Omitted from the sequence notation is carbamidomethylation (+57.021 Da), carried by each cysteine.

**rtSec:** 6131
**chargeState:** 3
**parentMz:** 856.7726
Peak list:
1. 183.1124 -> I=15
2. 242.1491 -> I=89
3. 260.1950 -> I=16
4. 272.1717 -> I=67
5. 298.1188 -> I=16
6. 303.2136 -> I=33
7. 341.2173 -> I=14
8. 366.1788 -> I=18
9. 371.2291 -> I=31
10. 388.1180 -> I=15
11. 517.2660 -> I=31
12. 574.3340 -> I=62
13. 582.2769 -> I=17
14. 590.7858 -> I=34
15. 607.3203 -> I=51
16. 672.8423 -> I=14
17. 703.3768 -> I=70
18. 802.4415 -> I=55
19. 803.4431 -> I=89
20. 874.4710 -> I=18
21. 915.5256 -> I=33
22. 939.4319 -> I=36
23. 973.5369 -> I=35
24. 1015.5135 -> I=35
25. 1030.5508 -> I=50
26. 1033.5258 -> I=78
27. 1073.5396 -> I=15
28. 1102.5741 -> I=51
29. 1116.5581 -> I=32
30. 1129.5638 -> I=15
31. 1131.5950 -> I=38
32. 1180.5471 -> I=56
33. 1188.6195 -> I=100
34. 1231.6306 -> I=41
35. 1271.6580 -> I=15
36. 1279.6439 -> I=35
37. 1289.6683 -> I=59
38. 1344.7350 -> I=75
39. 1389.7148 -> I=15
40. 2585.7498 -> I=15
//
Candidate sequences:
#1 LQVEHPVTEM(+15.99)VTGTDLVEWQIK [confident, 99%]
Share of listed intensity explained: 69%
Bonds covered: 15 of 21
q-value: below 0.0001
Neutral mass: 2567.296 Da
Residues the ladder does not order: L1-Q2, E4-H5, P6-V7, T8-E9, W19-Q20, I21-K22
Annotation: 242.15 = b2+, 260.20 = y2+, 341.22 = b3+, 371.23 = y3-NH3+, 517.27 = b9++, 574.33 = y4+, 582.28 = b10-NH3++, 590.79 = b10++, 607.32 = b5+, 703.38 = y5+, 802.44 = y6+, 803.44 = b7+, 915.53 = y7+, 1015.51 = b9-H2O+, 1030.55 = y8+, 1033.53 = b9+, 1116.56 = b10-CH4SO+, 1131.60 = y9+, 1180.55 = b10+, 1188.62 = y10+, 1271.66 = y11-H2O+, 1279.64 = b11+, 1289.67 = y11+

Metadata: The sample under study is from Mytilus edulis. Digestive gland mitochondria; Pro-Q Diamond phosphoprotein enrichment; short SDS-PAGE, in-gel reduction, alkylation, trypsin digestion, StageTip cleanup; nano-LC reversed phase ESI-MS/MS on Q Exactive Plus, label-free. The sample: material: digestive gland mitochondria; extract: phosphoprotein enrichment; treatment: normoxic control. Digestion: trypsin.